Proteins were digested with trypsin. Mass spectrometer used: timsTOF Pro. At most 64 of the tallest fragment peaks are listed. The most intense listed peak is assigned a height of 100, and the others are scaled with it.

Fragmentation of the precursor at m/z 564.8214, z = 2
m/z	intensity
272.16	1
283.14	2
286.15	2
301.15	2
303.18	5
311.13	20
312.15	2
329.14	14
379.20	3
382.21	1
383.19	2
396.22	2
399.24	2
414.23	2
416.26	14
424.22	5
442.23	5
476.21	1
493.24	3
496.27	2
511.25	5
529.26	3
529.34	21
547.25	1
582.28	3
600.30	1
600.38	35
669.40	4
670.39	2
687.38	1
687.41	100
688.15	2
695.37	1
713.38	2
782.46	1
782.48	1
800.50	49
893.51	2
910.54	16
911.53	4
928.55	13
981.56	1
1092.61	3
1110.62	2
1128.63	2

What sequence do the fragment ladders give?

The neutral mass is 1127.628 Da for the 2+ precursor at m/z 564.8214.

y ions read from the C-terminal end; the starting point is water plus a proton (19.018):
y2 303.18: +284.16 = maybe Q + R; order not shown
y3 416.26: +113.08 = L/I
y4 529.34: +113.08 = L/I
y5 600.38: +71.04 = A
y6 687.41: +87.03 = S
y7 800.50: +113.09 = L/I
y8 928.55: +128.05 = Q
Step from the final y ion to the whole peptide (MH+): 200.09 = maybe A + E; order not shown

The b ladder begins at 1.007 (a proton) and is read from the N-terminus:
b(n) 329.14: +328.13 = a gap, not read here
b(n) 442.23: +113.09 = L/I
b(n) 529.26: +87.03 = S
b(n) 600.30: +71.04 = A
b(n) 713.38: +113.08 = L/I
Remainder from the last b ion to MH+ minus water: 397.24 = a gap, not read here

Combined: (200.09 Da)QLSALL(284.16 Da). These steps give only the mass of each gap. L stands for leucine or isoleucine, which have the same mass.

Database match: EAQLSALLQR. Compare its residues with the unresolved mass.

EA accounts for the 200.09 gap (calc. 200.080).
QR accounts for the 284.16 gap (calc. 284.160).
Peptide mass: 1127.630 Da (calculated).

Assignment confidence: confident, 99%
Peak assignments: 303.18 (y(2) +QR); 416.26 (y(3) +L); 529.34 (y(4) +L); 600.38 (y(5) +A); 687.41 (y(6) +S); 800.50 (y(7) +L); 928.55 (y(8) +Q); 329.14 (b(3) +EAQ); 442.23 (b(4) +L); 529.26 (b(5) +S); 600.30 (b(6) +A); 713.38 (b(7) +L); 286.15 (y(2)-NH3); 399.24 (y(3)-NH3); 669.40 (y(6)-H2O); 670.39 (y(6)-NH3); 782.48 (y(7)-H2O); 910.54 (y(8)-H2O); 911.53 (y(8)-NH3); 311.13 (b(3)-H2O); 424.22 (b(4)-H2O); 511.25 (b(5)-H2O); 582.28 (b(6)-H2O); 695.37 (b(7)-H2O); 301.15 (a(3)); 414.23 (a(4)); 1128.63 (prec); 272.16 (int(LSA))